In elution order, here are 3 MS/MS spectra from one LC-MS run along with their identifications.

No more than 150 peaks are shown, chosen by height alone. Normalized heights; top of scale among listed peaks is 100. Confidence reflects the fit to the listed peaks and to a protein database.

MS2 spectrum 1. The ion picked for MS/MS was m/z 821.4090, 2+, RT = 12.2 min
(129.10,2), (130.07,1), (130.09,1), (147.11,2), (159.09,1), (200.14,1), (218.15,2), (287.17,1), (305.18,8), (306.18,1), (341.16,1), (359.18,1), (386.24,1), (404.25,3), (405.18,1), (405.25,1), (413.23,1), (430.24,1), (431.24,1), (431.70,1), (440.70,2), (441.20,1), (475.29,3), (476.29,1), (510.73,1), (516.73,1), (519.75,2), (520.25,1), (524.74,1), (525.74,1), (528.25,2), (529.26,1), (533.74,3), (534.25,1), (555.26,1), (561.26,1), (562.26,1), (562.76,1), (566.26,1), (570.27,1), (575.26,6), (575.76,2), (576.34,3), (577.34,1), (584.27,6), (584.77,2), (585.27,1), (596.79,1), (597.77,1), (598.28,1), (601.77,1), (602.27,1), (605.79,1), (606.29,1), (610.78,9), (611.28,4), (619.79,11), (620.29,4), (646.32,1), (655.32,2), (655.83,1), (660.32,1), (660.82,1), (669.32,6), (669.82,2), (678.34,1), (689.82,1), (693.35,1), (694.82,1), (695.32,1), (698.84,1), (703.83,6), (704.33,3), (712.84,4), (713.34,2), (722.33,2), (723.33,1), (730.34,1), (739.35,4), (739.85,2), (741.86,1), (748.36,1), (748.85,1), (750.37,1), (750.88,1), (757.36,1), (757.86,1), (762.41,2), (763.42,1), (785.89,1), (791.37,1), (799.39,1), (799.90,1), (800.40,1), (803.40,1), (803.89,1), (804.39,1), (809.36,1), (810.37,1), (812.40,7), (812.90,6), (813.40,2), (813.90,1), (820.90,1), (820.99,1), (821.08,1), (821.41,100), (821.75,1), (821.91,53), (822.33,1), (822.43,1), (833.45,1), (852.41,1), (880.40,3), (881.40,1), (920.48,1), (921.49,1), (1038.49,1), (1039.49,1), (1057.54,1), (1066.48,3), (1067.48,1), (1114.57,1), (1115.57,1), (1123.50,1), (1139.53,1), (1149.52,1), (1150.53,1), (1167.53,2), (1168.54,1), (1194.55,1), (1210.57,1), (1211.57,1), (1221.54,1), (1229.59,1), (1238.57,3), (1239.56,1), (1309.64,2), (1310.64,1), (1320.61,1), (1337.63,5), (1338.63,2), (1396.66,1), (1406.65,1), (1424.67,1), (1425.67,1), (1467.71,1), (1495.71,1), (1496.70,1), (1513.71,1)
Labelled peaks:
ion	m/z
y(1) +K	147.11
y(2) +A	218.15
y(3) +S	305.18
y(4) +V	404.25
y(5) +A	475.29
y(6) +T	576.34
y(7) +W	762.41
y(8) +A	833.45
y(9) +S	920.48
y(10) +H	1057.54
y(11) +G	1114.57
y(12) +D	1229.59
y(13)^2 +R	693.35
y(14)^2 +N	750.37
y(15)^2 +A	785.89
b(4)	413.23
b(5) +D	528.25
b(7) +GH	722.33
b(8) +S	809.36
b(8)^2	405.18
b(9) +A	880.40
b(9)^2	440.70
b(10) +W	1066.48
b(10)^2	533.74
b(11) +T	1167.53
b(11)^2	584.27
b(12) +A	1238.57
b(12)^2	619.79
b(13) +V	1337.63
b(13)^2	669.32
b(14) +S	1424.67
b(14)^2	712.84
b(15) +A	1495.71
b(15)^2	748.36
y(1)-H2O	129.10
y(1)-NH3	130.09
y(2)-H2O	200.14
y(3)-H2O	287.17
y(4)-H2O	386.24
y(14)-NH3^2	741.86
b(9)-H2O^2	431.70
b(10)-H2O^2	524.74
b(11)-H2O	1149.52
b(11)-H2O^2	575.26
b(12)-NH3	1221.54
b(12)-H2O^2	610.78
b(13)-NH3	1320.61
b(13)-H2O^2	660.32
b(14)-H2O	1406.65
b(14)-H2O^2	703.83
b(15)-H2O^2	739.35
a(9)	852.41
a(10)	1038.49
a(11)	1139.53
a(12)	1210.57
a(13)	1309.64
a(15)	1467.71
p-H2O^2	812.40
p^2	821.41
imm. W	159.09
y(3) 13C	306.18
y(4) 13C	405.25
b(9)^2 13C	441.20
y(5) 13C	476.29
b(5) 13C	529.26
b(10)^2 13C	534.25
b(11)-H2O^2 13C	575.76
y(6) 13C	577.34
b(11)^2 13C	584.77
b(11)^2 13C2	585.27
b(12)-H2O^2 13C	611.28
b(12)^2 13C	620.29
b(13)-H2O^2 13C	660.82
b(13)^2 13C	669.82
b(14)-H2O^2 13C	704.33
b(14)^2 13C	713.34
b(7) 13C	723.33
b(15)-H2O^2 13C	739.85
b(15)^2 13C	748.85
y(14)^2 13C	750.88
y(7) 13C	763.42
b(8) 13C	810.37
p-H2O^2 13C	812.90
p-H2O^2 13C2	813.40
p-H2O^2 13C3	813.90
p^2 13C	821.91
b(9) 13C	881.40
y(9) 13C	921.49
a(10) 13C	1039.49
b(10) 13C	1067.48
y(11) 13C	1115.57
b(11) 13C	1168.54
a(12) 13C	1211.57
b(12) 13C	1239.56
a(13) 13C	1310.64
b(13) 13C	1338.63
b(14) 13C	1425.67
b(15) 13C	1496.70
Proposed peptide: AANRDGHSAWTAVSAK
Estimated confidence: 99%
Monoisotopic mass: 1640.8019 Da
Matched intensity: 92%
Backbone bonds with an ion: 15 of 15
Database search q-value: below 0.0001

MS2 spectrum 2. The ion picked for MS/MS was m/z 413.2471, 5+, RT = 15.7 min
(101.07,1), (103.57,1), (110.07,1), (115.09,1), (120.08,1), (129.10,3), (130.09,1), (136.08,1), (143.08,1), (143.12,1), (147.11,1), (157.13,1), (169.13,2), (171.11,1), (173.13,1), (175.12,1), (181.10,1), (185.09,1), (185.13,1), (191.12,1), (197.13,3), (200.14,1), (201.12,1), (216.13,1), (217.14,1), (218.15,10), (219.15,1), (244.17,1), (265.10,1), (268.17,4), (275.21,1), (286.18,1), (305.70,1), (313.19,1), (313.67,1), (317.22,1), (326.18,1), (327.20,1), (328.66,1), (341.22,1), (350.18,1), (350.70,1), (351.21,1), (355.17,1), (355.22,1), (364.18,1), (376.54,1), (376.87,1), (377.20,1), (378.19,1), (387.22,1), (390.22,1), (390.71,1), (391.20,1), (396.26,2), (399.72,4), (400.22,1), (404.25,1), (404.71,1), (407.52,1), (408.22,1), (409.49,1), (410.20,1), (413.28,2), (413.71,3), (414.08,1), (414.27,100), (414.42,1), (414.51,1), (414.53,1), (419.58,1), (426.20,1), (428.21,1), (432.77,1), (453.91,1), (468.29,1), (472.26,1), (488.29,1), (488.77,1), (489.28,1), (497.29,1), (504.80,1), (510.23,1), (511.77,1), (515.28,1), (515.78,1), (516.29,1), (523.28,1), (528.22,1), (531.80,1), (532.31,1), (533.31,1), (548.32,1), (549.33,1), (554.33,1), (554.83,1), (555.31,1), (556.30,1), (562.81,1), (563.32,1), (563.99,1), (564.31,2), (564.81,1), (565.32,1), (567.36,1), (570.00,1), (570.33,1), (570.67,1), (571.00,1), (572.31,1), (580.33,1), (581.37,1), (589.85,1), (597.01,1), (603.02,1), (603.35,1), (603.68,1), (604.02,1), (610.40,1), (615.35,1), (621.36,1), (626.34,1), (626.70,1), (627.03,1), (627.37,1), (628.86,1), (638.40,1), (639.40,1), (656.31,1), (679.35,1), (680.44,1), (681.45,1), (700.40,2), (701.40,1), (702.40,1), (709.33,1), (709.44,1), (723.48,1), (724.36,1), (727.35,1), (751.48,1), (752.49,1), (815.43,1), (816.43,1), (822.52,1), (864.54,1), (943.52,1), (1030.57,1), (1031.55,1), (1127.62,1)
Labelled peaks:
ion	m/z
y(1) +K	147.11
y(2) +K	275.21
y(3) +E	404.25
y(4) +Q	532.31
y(6) +PA	700.40
y(6)^2	350.70
y(7) +D	815.43
y(7)^2	408.22
y(8) +K	943.52
y(8)^2	472.26
y(9) +S	1030.57
y(9)^2	515.78
y(10) +P	1127.62
y(10)^2	564.31
y(10)^3	376.54
y(15)^3	570.00
y(16)^3 +V	603.02
y(17)^3 +A	626.70
b(2) +LA	185.13
b(7)	709.44
b(7)^2	355.22
b(8) +L	822.52
y(1)-H2O	129.10
y(1)-NH3	130.09
y(3)-NH3	387.22
y(4)-NH3	515.28
y(10)-H2O^2	555.31
a(2)	157.13
internal PSK	313.19
internal PAQE	426.20
internal TRPL	468.29
imm. Q	101.07
y(6)^2 13C	351.21
y(10)^3 13C	376.87
y(9)^2 13C	516.29
y(10)^2 13C	564.81
y(15)^3 13C	570.33
y(15)^3 13C2	570.67
y(15)^3 13C3	571.00
y(16)^3 13C	603.35
y(16)^3 13C2	603.68
y(16)^3 13C3	604.02
y(17)^3 13C	627.03
y(17)^3 13C2	627.37
y(6) 13C	701.40
y(6) 13C2	702.40
y(7) 13C	816.43
Proposed peptide: LAAVTRPLLPSKDPAQEKK
Estimated confidence: 99%
Monoisotopic mass: 2061.1946 Da
Matched intensity: 14%
Backbone bonds with an ion: 14 of 18
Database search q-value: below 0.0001

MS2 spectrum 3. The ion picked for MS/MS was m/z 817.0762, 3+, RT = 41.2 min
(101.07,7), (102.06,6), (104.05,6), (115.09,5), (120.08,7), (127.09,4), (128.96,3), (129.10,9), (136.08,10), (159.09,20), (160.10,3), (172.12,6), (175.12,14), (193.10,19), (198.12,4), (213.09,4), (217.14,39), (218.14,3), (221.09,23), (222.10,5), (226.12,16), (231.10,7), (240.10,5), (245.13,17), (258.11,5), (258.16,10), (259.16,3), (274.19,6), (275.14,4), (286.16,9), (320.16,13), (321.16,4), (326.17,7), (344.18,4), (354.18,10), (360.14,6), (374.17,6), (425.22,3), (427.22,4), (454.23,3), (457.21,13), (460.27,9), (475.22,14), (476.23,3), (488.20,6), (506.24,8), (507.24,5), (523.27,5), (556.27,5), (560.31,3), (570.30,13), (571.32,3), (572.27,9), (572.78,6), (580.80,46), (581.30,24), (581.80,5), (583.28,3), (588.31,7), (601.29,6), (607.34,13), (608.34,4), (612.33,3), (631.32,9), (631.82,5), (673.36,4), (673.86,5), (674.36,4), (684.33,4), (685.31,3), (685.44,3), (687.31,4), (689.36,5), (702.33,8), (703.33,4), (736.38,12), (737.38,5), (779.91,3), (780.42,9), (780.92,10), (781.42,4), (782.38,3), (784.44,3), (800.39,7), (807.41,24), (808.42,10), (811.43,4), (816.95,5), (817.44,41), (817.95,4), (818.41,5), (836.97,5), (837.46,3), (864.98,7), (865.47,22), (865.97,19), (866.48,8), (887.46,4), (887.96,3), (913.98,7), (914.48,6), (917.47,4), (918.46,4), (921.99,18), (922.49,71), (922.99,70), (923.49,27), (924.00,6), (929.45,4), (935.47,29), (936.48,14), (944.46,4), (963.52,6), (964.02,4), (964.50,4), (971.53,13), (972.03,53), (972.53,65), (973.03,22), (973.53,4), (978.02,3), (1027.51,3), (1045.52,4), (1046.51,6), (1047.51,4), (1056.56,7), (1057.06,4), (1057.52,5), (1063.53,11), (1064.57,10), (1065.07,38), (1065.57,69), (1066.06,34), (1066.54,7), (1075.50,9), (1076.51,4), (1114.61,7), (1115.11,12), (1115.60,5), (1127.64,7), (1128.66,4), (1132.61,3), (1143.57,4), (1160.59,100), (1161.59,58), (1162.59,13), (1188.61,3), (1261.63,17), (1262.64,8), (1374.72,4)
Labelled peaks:
ion	m/z
y(1) +R	175.12
y(2) +V	274.19
y(3) +W	460.27
y(4) +F	607.34
y(5) +E	736.38
y(6) +A	807.41
y(7) +Q	935.47
y(8) +Q	1063.53
y(9) +P	1160.59
y(9)^2	580.80
y(10) +T	1261.63
y(10)^2	631.32
y(11) +L	1374.72
b(2) +MI	245.13
b(4) +ET	475.22
b(5) +I	588.31
b(6) +T	689.36
b(9) +EEQ	1075.50
y(7)-H2O	917.47
y(8)-H2O	1045.52
y(8)-NH3	1046.51
y(8)-H2O^2	523.27
y(9)-NH3	1143.57
b(4)-H2O	457.21
b(5)-H2O	570.30
b(7)-H2O	800.39
a(2)	217.14
internal PQ-CO	198.12
internal ET-H2O	213.09
internal PQ	226.12
internal ET	231.10
internal EQ-H2O	240.10
internal EQ	258.11
internal WV-CO	258.16
internal WV	286.16
internal IET-H2O	326.17
internal IET	344.18
internal PQQ	354.18
internal TEE	360.14
internal PQQA	425.22
internal TEEQ	488.20
imm. Q	101.07
imm. E	102.06
imm. M	104.05
imm. F	120.08
imm. W	159.09
imm. W 13C	160.10
a(2) 13C	218.14
internal WV-CO 13C	259.16
b(4) 13C	476.23
y(9)^2 13C	581.30
y(9)^2 13C2	581.80
y(4) 13C	608.34
y(10)^2 13C	631.82
y(5) 13C	737.38
y(6) 13C	808.42
y(7) 13C	936.48
y(8)-NH3 13C	1047.51
b(9) 13C	1076.51
y(9) 13C	1161.59
y(9) 13C2	1162.59
y(10) 13C	1262.64
Proposed peptide: MIETITEEQLTPQQAEFWVR
Estimated confidence: 99%
Monoisotopic mass: 2448.1995 Da
Matched intensity: 43%
Backbone bonds with an ion: 15 of 19
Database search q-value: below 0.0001

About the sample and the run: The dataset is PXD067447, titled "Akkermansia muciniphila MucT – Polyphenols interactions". Taxon: Akkermansia muciniphila ATCC BAA-835. Conditions of this sample: strain: MucT (ATCC BAA-835); material: cells; medium: basal medium; treatment: vehicle control; time: 21 h. Protease used: trypsin. The mass spectrometer used was Orbitrap Exploris 480, with HCD as the fragmentation method.